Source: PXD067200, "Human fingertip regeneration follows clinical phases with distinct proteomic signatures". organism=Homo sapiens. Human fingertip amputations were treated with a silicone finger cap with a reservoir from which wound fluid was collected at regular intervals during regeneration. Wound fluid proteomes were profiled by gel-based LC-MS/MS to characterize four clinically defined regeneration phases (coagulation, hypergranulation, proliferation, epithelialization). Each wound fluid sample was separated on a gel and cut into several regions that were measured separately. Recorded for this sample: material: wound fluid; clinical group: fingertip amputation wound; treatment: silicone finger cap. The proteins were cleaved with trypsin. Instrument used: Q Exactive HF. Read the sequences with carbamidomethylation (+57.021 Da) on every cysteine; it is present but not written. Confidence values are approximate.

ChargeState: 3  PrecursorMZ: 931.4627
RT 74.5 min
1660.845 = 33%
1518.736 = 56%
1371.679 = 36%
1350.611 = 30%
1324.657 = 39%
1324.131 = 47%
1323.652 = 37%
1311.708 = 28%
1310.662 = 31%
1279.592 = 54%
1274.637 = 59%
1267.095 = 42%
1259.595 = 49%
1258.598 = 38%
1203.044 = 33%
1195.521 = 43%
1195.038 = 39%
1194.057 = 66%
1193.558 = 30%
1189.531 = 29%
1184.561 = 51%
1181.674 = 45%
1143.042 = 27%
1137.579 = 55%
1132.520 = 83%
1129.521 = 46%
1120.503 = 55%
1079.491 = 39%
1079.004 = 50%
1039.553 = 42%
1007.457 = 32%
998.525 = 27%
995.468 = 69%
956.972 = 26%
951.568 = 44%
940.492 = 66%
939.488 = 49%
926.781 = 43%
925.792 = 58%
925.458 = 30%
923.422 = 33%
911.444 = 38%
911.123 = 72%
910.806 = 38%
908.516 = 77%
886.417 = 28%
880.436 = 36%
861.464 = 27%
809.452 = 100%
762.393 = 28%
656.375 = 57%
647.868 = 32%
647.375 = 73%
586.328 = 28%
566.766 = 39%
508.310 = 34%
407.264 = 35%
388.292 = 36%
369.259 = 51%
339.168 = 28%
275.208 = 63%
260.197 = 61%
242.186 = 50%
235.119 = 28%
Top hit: LVRPEVDVMCTAFHD(me)NEETFLKK (likely) / LVRPEVDVMCTAFHDNEE(me)TFLKK (unlikely)
The fragments leave the site open.
Species: Homo sapiens | Neutral mass: 2791.366 Da
Annotation, taking the likeliest candidate: 275.21 = y2; 369.26 = b3; 388.29 = y3; 809.45 = b7; 908.52 = b8; 925.46 = parent-H2O(3+); 925.79 = parent-NH3(3+); 1039.55 = b9; 1079.00 = b18(2+); 1120.50 = b19-H2O(2+); 1129.52 = b19(2+); 1137.58 = y9; 1194.06 = b20-H2O(2+); 1203.04 = b20(2+); 1259.60 = b21(2+); 1274.64 = y10; 1323.65 = b22(2+); 1371.68 = b12; 1518.74 = b13